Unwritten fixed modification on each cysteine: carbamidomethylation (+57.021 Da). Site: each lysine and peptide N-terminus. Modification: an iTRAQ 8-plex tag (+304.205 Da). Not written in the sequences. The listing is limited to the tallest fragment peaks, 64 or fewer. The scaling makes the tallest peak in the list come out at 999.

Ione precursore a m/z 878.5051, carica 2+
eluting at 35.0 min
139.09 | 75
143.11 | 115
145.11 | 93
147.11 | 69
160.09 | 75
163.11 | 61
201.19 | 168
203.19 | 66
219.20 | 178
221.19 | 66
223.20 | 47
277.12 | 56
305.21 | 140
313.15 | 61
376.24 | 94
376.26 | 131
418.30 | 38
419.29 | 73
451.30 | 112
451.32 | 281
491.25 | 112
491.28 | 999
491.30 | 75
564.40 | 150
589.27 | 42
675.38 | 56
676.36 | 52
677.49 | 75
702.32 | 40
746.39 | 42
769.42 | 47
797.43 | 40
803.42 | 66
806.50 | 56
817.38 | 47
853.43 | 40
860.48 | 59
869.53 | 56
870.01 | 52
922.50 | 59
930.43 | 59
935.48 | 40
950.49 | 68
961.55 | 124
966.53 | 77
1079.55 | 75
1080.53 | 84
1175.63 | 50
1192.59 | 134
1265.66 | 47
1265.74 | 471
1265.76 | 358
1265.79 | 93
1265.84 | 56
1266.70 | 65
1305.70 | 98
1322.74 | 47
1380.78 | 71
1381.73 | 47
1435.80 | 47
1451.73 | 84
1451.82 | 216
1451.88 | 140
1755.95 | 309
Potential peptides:
1) ADPSQFELLK, 99%
Modifications: only the fixed ones
Elemental formula: C66[13C]14H130N18[15N]2O23
Theoretical neutral mass: 1755.0028 Da
Cleavages seen: 7 of 9
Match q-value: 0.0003
Neutral mass: 1754.996 Da
Peak labels: y1 451.32, y2 564.40, y3 677.49, y8 1265.74, y9 1380.78, b1 376.26, b2 491.28, b5 803.42, b6 950.49, b7 1079.55, b8 1192.59, b9 1305.70, a6 922.50, precursor-NH3++ 870.01, internal PSQ 313.15

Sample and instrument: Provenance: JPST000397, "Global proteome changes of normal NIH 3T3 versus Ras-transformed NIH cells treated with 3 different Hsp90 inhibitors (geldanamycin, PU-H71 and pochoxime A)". Origin (species): Mus musculus. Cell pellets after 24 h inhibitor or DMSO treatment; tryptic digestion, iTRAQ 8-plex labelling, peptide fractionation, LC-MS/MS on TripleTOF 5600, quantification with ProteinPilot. Recorded for this sample: material: cultured fibroblast cells; time: 24 h treatment; medium: DMEM with 10% fetal bovine serum; mixed in run: normal NIH-3T3 and Ras-transformed NIH-3T3 cells treated with vehicle (DMSO), geldanamycin, PU-H71 or pochoxime A. Digestion: trypsin. Which instrument? TripleTOF 5600.